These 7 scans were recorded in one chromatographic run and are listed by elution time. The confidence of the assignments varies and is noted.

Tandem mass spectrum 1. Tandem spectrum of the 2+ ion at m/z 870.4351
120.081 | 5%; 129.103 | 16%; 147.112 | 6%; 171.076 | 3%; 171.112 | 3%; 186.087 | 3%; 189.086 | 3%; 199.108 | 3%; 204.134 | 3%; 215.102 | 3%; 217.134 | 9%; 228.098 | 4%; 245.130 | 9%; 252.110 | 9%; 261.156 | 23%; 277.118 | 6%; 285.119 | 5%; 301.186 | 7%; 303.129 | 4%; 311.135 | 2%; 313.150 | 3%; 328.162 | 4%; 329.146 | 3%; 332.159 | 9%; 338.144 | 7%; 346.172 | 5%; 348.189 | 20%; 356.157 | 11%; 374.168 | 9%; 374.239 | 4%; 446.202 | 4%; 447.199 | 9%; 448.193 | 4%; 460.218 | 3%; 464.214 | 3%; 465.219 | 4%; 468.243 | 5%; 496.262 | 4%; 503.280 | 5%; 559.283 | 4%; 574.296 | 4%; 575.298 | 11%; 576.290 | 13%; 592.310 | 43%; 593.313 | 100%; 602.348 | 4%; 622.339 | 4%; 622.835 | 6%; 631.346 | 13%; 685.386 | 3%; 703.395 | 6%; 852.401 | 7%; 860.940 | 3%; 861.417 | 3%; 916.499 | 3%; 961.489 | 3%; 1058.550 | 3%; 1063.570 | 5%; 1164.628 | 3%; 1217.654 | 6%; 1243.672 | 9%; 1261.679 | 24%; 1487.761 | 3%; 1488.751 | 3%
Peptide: TEVQAM[Oxidation]VEFSVELNK - 10%; alternatively HNSTLEN[Deamidated]QEIQAIGGK - 10%; alternatively HNSTLENQEIQ[Deamidated]AIGGK - 10%; alternatively HNSTLENQ[Deamidated]EIQAIGGK - 10%; alternatively something unlisted - 60%
Peaks accounted for, assuming the first: 147.112 = y1 | 261.156 = y2 | 374.239 = y3 | 503.280 = y4 | 602.348 = y5 | 129.103 = y1-H2O | 861.417 = p-H2O++ | 120.081 = immonium F

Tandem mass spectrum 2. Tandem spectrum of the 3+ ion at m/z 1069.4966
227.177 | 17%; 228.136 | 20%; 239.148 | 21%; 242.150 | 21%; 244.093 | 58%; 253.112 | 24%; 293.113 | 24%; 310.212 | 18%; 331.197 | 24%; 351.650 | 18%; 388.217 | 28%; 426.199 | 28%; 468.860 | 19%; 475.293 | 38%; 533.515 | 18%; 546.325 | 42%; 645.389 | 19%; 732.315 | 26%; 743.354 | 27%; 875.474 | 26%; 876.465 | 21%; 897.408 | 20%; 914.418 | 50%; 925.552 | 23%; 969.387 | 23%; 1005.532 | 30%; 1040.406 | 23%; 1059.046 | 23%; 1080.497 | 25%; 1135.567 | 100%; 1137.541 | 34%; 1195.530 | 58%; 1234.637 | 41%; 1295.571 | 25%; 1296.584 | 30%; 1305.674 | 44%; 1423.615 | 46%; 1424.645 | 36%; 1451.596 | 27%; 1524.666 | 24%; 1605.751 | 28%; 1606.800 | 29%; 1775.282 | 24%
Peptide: NETASQTSLPDVNNEGDQAVMEETVASLQK picked at isotope +1 - 30%; alternatively NETASQTSLPDVNN[Deamidated]EGDQAVMEETVASLQK - 30%; alternatively NETASQTSLPDVN[Deamidated]NEGDQAVMEETVASLQK - 25%; alternatively something unlisted - 15%
Peaks accounted for, assuming the first: 475.293 = y4 | 546.325 = y5 | 645.389 = y6 | 875.474 = y8 | 1135.567 = y10 | 1234.637 = y11 | 1305.674 = y12 | 1137.541 = y21++ | 244.093 = b2 | 732.315 = b7 | 1080.497 = y20-NH3++ | 914.418 = b9-H2O | 242.150 = internal LQ | 426.199 = internal PDVN

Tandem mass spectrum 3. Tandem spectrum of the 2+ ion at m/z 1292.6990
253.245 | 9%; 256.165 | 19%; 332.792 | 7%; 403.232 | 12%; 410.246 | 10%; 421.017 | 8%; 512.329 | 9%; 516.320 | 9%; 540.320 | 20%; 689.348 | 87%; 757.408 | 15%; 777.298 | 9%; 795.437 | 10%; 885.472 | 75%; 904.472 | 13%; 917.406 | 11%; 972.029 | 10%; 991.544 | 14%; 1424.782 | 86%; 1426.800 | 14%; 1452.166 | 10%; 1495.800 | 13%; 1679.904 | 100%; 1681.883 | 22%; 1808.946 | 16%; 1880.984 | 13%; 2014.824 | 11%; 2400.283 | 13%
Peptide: LAALFSTAEPSAPPVFVPVPQETSK picked at isotope +1 - 90%
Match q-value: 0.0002 | Stretches of unproven order: L1-A3, L4-F5, S6-A8, P10-A12, P13-V17, P18-V19, P20-K25
Peaks accounted for: 689.348 = y6 | 885.472 = y8 | 1424.782 = y13 | 1679.904 = y16 | 1808.946 = y17 | 256.165 = b3 | 516.320 = b5 | 904.472 = b9 | 403.232 = internal AALF | 540.320 = internal PPVFV

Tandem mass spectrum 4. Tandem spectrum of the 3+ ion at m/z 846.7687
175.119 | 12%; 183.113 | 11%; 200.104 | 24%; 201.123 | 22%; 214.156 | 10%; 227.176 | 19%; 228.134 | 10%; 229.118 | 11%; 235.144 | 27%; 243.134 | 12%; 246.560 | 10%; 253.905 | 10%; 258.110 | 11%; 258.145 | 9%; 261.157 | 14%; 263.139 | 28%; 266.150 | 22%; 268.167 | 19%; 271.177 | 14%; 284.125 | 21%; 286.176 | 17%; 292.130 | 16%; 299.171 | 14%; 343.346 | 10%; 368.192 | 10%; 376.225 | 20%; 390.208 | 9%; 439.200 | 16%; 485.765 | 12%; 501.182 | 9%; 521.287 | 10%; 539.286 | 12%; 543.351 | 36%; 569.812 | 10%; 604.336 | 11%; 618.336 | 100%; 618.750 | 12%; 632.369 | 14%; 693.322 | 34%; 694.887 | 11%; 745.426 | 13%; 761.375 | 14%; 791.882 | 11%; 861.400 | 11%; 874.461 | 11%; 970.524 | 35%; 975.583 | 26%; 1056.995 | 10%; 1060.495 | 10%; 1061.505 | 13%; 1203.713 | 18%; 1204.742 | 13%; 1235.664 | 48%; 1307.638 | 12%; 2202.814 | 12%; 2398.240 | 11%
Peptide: AQDLDFEQLLEPPAPSQDPVSLK picked at isotope +1 - 90%
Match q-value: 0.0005 | Stretches of unproven order: A1-Q2, D3-L9, L10-E11, P15-D18, P19-K23
Peaks accounted for: 543.351 = y5 | 970.524 = y9 | 485.765 = y9++ | 521.287 = y10++ | 569.812 = y11++ | 1235.664 = y12 | 618.336 = y12++ | 200.104 = b2 | 1060.495 = b9 | 266.150 = internal PPA | 1061.505 = b9 M+1

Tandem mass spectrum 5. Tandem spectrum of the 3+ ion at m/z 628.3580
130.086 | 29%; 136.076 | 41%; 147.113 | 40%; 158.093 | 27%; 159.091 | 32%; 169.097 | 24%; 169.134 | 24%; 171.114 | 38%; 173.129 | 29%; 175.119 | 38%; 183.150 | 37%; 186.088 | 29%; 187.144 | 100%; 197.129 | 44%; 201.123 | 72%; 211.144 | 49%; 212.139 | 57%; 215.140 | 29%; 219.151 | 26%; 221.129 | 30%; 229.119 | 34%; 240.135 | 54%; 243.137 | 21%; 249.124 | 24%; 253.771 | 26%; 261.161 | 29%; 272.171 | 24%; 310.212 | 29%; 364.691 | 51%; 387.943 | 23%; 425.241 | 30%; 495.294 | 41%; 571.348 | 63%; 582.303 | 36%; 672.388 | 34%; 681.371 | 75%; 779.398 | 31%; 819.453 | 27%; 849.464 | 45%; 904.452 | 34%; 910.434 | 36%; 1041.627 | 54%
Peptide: VPVAQWPALTFTPLVDK picked at isotope +1 - 99%
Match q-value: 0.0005 | Stretches of unproven order: V1-P2, V3-Q5, P7-A8, L9-T10, P13-D16
Peaks accounted for: 147.113 = y1 | 571.348 = y5 | 672.388 = y6 | 819.453 = y7 | 197.129 = b2 | 495.294 = b5 | 681.371 = b6 | 849.464 = b8 | 130.086 = y1-NH3 | 169.134 = a2 | 310.212 = internal PLV | 425.241 = internal PLVD | 582.303 = internal PVAQW | 159.091 = immonium W

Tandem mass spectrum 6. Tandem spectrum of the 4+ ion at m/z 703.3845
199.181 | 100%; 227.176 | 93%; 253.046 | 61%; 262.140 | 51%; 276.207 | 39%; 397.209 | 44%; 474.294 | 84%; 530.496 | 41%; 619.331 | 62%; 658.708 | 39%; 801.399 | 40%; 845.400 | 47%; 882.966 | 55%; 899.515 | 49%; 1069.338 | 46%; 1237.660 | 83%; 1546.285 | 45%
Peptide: LLLPVAEYFPGMQLPPHLSPFVSEK picked at isotope +1 - 55%; alternatively something unlisted - 45%
Peaks accounted for: 397.209 = y7++ | 1237.660 = y11 | 619.331 = y11++ | 227.176 = b2 | 199.181 = a2

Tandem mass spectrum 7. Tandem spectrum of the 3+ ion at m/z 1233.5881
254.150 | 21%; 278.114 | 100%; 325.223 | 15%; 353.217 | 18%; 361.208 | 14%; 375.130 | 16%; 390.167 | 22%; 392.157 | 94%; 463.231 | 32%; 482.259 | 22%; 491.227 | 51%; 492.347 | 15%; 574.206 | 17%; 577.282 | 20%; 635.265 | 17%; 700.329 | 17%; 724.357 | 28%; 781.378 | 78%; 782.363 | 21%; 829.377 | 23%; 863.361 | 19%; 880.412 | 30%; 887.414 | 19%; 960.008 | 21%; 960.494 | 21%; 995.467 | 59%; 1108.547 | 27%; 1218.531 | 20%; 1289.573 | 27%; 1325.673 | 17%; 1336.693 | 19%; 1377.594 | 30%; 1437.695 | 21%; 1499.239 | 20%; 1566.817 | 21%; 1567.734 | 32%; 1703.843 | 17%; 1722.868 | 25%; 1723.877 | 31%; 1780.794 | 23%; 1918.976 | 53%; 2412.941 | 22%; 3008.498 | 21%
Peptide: NYNVPYEPDSVVMAEAPVGVETDLIDVGFTDDVK picked at isotope +1 - 90%
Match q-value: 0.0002 | Stretches of unproven order: N1-Y2, P5-A16, P17-V18, G19-E21, T22-L24, D26-V27, T30-D31, D32-K34
Peaks accounted for: 361.208 = y3 | 577.282 = y5 | 724.357 = y6 | 781.378 = y7 | 995.467 = y9 | 1108.547 = y10 | 1437.695 = y13 | 1722.868 = y16 | 1918.976 = y18 | 278.114 = b2 | 392.157 = b3 | 491.227 = b4 | 375.130 = b3-NH3 | 863.361 = b7-NH3 | 463.231 = a4 | 254.150 = internal PVG | 353.217 = internal PVGV | 390.167 = internal PYE | 482.259 = internal PVGVE | 1723.877 = y16 M+1

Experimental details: The sample originates from Mus musculus. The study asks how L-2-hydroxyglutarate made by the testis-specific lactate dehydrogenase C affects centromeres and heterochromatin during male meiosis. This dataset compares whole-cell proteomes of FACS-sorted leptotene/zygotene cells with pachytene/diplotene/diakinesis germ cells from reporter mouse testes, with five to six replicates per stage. The protease used was trypsin. Spectra were acquired by HCD fragmentation; the instrument was Q Exactive Plus.